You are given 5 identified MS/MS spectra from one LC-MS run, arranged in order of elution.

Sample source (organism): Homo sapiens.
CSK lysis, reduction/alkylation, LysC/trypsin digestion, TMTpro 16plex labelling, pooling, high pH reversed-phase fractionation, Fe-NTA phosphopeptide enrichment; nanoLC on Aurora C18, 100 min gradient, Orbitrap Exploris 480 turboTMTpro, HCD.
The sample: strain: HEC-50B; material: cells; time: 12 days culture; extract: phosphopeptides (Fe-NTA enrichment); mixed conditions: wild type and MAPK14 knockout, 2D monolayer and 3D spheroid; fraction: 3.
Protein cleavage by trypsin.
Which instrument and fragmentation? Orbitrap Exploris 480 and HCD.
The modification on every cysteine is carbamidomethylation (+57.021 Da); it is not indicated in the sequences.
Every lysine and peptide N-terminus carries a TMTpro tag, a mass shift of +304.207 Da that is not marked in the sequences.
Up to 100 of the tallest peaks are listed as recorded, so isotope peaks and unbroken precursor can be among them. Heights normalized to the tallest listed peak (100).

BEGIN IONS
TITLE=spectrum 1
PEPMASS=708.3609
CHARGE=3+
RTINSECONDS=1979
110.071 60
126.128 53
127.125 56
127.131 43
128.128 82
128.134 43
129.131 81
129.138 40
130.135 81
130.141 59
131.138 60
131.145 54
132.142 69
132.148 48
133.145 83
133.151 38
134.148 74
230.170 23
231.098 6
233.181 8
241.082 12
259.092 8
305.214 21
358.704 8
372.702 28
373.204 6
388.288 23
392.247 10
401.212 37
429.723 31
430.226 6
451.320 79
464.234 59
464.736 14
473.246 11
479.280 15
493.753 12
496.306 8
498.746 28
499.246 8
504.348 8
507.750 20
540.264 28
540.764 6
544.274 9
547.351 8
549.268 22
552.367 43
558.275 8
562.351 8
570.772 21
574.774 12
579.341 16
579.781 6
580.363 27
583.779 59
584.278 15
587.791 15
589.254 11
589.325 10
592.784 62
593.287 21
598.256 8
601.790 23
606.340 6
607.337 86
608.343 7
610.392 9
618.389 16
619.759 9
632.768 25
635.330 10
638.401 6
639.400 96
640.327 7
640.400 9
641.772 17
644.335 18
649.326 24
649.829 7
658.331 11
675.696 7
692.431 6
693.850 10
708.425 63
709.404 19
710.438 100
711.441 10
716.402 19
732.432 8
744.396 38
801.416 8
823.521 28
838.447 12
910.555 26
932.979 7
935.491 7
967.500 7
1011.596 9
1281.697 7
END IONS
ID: SSQHGGS(+79.97)STSLASTK
How sure: good
Close rivals: SSQHGGSS(+79.97)TSLASTK, speculative
PTMs: phosphorylation on S7 | Molecular formula: C72[13C]14H146N21[15N]4O34P | Theoretical neutral mass: 2122.0553 Da | Share of listed intensity explained: 72%
Annotated peaks under the best match: 451.320 y1 +K, 552.367 y2 +T, 639.400 y3 +S, 710.438 y4 +A, 823.521 y5 +L, 910.555 y6 +S, 1011.596 y7 +T, 392.247 b1 +S, 479.280 b2 +S, 607.337 b3 +Q, 744.396 b4 +H, 372.702 b4^2, 801.416 b5 +G, 401.212 b5^2, 429.723 b6^2 +G, 692.431 y4-18, 1281.697 y11-98, 589.325 b3-18, 464.234 b7-98^2, 507.750 b8-98^2, 558.275 b9-98^2, 598.256 b9-18^2, 601.790 b10-98^2, 641.772 b10-18^2, 658.331 b11-98^2, 693.850 b12-98^2, 579.341 a3, 716.402 a4, 675.696 prec-98^3, 110.071 immonium H, 305.214 whole tag, 126.128 tag reporter, 127.125 tag reporter, 127.131 tag reporter, 128.128 tag reporter, 128.134 tag reporter, 129.131 tag reporter, 129.138 tag reporter, 130.135 tag reporter, 130.141 tag reporter, 131.138 tag reporter, 131.145 tag reporter, 132.142 tag reporter, 132.148 tag reporter, 133.145 tag reporter, 133.151 tag reporter, 134.148 tag reporter, 373.204 b4^2 13C, 430.226 b6^2 13C, 464.736 b7-98^2 13C, 608.343 b3 13C, 640.400 y3 13C, 711.441 y4 13C

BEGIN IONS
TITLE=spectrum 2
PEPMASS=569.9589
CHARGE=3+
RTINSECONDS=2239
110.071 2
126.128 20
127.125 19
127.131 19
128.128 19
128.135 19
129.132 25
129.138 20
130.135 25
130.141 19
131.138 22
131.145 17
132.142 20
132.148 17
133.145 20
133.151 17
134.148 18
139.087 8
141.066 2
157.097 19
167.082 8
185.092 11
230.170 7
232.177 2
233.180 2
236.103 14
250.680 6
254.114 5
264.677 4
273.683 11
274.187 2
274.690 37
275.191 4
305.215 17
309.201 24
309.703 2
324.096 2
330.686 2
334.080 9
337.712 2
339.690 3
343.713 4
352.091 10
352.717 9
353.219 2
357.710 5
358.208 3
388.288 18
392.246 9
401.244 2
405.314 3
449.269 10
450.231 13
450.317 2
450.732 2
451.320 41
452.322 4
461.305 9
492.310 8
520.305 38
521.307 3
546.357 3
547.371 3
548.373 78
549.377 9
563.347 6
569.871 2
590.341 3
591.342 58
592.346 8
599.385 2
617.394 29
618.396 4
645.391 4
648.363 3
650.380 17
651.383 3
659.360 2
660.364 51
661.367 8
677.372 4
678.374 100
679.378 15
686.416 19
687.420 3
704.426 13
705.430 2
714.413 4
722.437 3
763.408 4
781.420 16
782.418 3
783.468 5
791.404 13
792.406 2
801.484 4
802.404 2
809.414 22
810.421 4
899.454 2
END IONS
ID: SGAASMPSS(+79.97)PK
How sure: firm
Close rivals: none
PTMs: phosphorylation on S9 | Molecular formula: C57[13C]14H121N14[15N]4O25PS | Theoretical neutral mass: 1706.8560 Da | Share of listed intensity explained: 85%
Annotated peaks: 451.320 y1 +K, 548.373 y2 +P, 274.690 y2^2, 802.404 y4 +SS(+79.97), 899.454 y5 +P, 450.231 y5^2, 392.246 b1 +S, 449.269 b2 +G, 520.305 b3 +A, 591.342 b4 +A, 678.374 b5 +S, 809.414 b6 +M, 617.394 y3-98, 309.201 y3-98^2, 704.426 y4-98, 352.717 y4-98^2, 801.484 y5-98, 401.244 y5-98^2, 660.364 b5-18, 791.404 b6-18, 492.310 a3, 563.347 a4, 650.380 a5, 781.420 a6, 157.097 internal PS-28, 167.082 internal PS-18, 185.092 internal PS, 334.080 internal PSS(+79.97)-18, 352.091 internal PSS(+79.97), 305.215 whole tag, 126.128 tag reporter, 127.125 tag reporter, 127.131 tag reporter, 128.128 tag reporter, 128.135 tag reporter, 129.132 tag reporter, 129.138 tag reporter, 130.135 tag reporter, 130.141 tag reporter, 131.138 tag reporter, 131.145 tag reporter, 132.142 tag reporter, 132.148 tag reporter, 133.145 tag reporter, 133.151 tag reporter, 134.148 tag reporter, 275.191 y2^2 13C, 309.703 y3-98^2 13C, 353.219 y4-98^2 13C, 450.732 y5^2 13C, 452.322 y1 13C, 521.307 b3 13C, 549.377 y2 13C, 592.346 b4 13C, 618.396 y3-98 13C, 651.383 a5 13C, 661.367 b5-18 13C, 679.378 b5 13C, 705.430 y4-98 13C, 782.418 a6 13C, 792.406 b6-18 13C, 810.421 b6 13C

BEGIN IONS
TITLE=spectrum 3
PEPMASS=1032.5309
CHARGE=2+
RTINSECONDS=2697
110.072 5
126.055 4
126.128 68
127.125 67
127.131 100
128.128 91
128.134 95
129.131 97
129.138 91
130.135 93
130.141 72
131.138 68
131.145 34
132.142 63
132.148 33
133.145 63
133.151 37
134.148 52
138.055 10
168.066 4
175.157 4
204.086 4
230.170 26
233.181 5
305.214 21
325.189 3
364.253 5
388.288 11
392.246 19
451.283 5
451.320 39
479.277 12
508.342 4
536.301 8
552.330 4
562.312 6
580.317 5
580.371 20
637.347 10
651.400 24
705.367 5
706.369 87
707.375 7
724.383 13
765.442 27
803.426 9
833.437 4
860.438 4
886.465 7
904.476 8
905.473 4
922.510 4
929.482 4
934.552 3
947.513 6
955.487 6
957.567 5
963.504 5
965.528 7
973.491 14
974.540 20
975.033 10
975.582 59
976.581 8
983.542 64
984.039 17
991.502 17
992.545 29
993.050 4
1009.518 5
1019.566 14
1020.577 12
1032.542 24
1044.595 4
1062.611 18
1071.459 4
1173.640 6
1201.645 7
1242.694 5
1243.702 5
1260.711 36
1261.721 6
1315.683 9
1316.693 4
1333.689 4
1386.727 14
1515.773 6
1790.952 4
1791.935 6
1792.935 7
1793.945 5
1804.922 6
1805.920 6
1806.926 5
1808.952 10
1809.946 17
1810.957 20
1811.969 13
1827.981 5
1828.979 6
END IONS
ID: SSTGS(+79.97)PTSPLNAEK
How sure: good
Close rivals: none
PTMs: phosphorylation on S5 | Molecular formula: C72[13C]14H145N18[15N]4O33P | Theoretical neutral mass: 2063.0433 Da | Share of listed intensity explained: 80%
Annotated peaks: 451.320 y1 +K, 651.400 y3 +AE, 765.442 y4 +N, 975.582 y6 +PL, 1062.611 y7 +S, 1260.711 y9 +PT, 392.246 b1 +S, 479.277 b2 +S, 637.347 b4 +TG, 957.567 y6-18, 1044.595 y7-18, 1242.694 y9-18, 562.312 b3-18, 706.369 b5-98, 803.426 b6-98, 904.476 b7-98, 991.502 b8-98, 1071.459 b8-18, 1201.645 b10-98, 1315.683 b11-98, 1386.727 b12-98, 1515.773 b13-98, 364.253 a1, 451.283 a2, 552.330 a3, 983.542 prec-98^2, 325.189 internal PLN, 305.214 whole tag, 126.128 tag reporter, 127.125 tag reporter, 127.131 tag reporter, 128.128 tag reporter, 128.134 tag reporter, 129.131 tag reporter, 129.138 tag reporter, 130.135 tag reporter, 130.141 tag reporter, 131.138 tag reporter, 131.145 tag reporter, 132.142 tag reporter, 132.148 tag reporter, 133.145 tag reporter, 133.151 tag reporter, 134.148 tag reporter, 707.375 b5-98 13C, 905.473 b7-98 13C, 976.581 y6 13C, 984.039 prec-98^2 13C, 1243.702 y9-18 13C, 1261.721 y9 13C, 1316.693 b11-98 13C

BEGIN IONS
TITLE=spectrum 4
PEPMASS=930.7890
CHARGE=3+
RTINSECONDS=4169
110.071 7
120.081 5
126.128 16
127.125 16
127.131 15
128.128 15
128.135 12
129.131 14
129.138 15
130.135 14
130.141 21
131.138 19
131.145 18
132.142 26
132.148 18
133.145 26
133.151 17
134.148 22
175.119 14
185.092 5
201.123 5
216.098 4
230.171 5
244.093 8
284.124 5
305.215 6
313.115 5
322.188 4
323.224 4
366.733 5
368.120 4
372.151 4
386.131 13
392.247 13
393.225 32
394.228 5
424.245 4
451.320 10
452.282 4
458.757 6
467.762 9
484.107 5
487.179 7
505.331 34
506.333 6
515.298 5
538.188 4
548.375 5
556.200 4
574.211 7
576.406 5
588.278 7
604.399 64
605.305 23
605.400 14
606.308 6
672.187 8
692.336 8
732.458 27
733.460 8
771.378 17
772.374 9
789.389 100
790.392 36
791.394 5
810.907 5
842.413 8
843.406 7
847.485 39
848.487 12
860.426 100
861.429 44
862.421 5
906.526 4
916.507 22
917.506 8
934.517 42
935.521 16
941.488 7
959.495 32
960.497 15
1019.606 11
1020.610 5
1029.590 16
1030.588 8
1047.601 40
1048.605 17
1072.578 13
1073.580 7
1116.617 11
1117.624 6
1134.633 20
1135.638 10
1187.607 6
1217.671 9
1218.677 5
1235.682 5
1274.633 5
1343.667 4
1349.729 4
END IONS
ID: SLVQDSLSTNS(+79.97)SDLVAPSPDAFR
How sure: good
Close rivals: SLVQDSLSTNSS(+79.97)DLVAPSPDAFR, speculative
PTMs: phosphorylation on S11 | Molecular formula: C110[13C]7H190N29[15N]2O45P | Theoretical neutral mass: 2789.3445 Da | Share of listed intensity explained: 90%
Annotated peaks under the best match: 175.119 y1 +R, 322.188 y2 +F, 393.225 y3 +A, 605.305 y5 +PD, 692.336 y6 +S, 789.389 y7 +P, 860.426 y8 +A, 959.495 y9 +V, 1072.578 y10 +L, 1187.607 y11 +D, 1274.633 y12 +S, 392.247 b1 +S, 505.331 b2 +L, 604.399 b3 +V, 732.458 b4 +Q, 847.485 b5 +D, 934.517 b6 +S, 1047.601 b7 +L, 1134.633 b8 +S, 1235.682 b9 +T, 1349.729 b10 +N, 588.278 y5-17, 771.378 y7-18, 842.413 y8-18, 843.406 y8-17, 941.488 y9-18, 1343.667 y13-98, 916.507 b6-18, 1029.590 b7-18, 1116.617 b8-18, 1217.671 b9-18, 576.406 a3, 906.526 a6, 1019.606 a7, 185.092 internal PS, 201.123 internal SL, 216.098 internal TN, 244.093 internal QD, 284.124 internal PDA, 484.107 internal NS(+79.97)SD, 120.081 immonium F, 305.215 whole tag, 126.128 tag reporter, 127.125 tag reporter, 127.131 tag reporter, 128.128 tag reporter, 128.135 tag reporter, 129.131 tag reporter, 129.138 tag reporter, 130.135 tag reporter, 130.141 tag reporter, 131.138 tag reporter, 131.145 tag reporter, 132.142 tag reporter, 132.148 tag reporter, 133.145 tag reporter, 133.151 tag reporter, 134.148 tag reporter, 394.228 y3 13C, 506.333 b2 13C, 605.400 b3 13C, 606.308 y5 13C, 733.460 b4 13C, 790.392 y7 13C, 791.394 y7 13C2, 848.487 b5 13C, 861.429 y8 13C, 917.506 b6-18 13C, 935.521 b6 13C, 960.497 y9 13C, 1020.610 a7 13C, 1030.588 b7-18 13C, 1048.605 b7 13C, 1073.580 y10 13C, 1117.624 b8-18 13C, 1135.638 b8 13C, 1218.677 b9-18 13C

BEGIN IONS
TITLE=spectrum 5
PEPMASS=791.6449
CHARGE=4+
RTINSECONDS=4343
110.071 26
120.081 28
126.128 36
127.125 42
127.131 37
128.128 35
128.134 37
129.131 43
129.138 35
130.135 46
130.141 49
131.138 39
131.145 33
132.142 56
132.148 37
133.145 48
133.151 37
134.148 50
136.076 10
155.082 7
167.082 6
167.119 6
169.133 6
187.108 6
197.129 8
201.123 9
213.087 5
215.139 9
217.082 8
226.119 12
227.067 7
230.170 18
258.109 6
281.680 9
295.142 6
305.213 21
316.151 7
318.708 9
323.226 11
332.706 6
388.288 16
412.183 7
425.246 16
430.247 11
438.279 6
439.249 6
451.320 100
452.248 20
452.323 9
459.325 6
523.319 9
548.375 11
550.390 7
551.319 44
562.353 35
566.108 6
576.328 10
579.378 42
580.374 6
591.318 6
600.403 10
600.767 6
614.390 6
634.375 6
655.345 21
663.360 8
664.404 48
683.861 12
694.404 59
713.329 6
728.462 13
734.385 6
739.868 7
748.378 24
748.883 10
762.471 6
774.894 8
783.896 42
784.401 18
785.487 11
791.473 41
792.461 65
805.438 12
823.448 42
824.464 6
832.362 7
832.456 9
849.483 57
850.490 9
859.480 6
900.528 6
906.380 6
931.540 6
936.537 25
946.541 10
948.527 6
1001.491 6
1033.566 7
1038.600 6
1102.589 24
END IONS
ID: M(+15.99)VIQGPSS(+79.97)PQGEAMVTDVLEDQK
How sure: good
Close rivals: M(+15.99)VIQGPSSPQGEAMVT(+79.97)DVLEDQK, speculative
PTMs: oxidation on M1 and phosphorylation on S8 | Molecular formula: C119[13C]14H222N29[15N]4O48PS2 | Theoretical neutral mass: 3162.5475 Da | Share of listed intensity explained: 68%
Annotated peaks under the best match: 451.320 y1 +K, 579.378 y2 +Q, 694.404 y3 +D, 823.448 y4 +E, 936.537 y5 +L, 452.248 b1 +M(+15.99), 551.319 b2 +V, 664.404 b3 +I, 849.483 b5 +QG, 946.541 b6 +P, 1033.566 b7 +S, 562.353 y2-17, 281.680 y2-17^2, 805.438 y4-18, 600.403 b3-64, 728.462 b4-64, 785.487 b5-64, 832.456 b5-17, 1102.589 b8-98, 523.319 a2, 155.082 internal GP, 201.123 internal VT, 217.082 internal TD, 226.119 internal PQ, 258.109 internal GEA, 316.151 internal VTD, 412.183 internal PQGE, 305.213 whole tag, 126.128 tag reporter, 127.125 tag reporter, 127.131 tag reporter, 128.128 tag reporter, 128.134 tag reporter, 129.131 tag reporter, 129.138 tag reporter, 130.135 tag reporter, 130.141 tag reporter, 131.138 tag reporter, 131.145 tag reporter, 132.142 tag reporter, 132.148 tag reporter, 133.145 tag reporter, 133.151 tag reporter, 134.148 tag reporter, 452.323 y1 13C, 850.490 b5 13C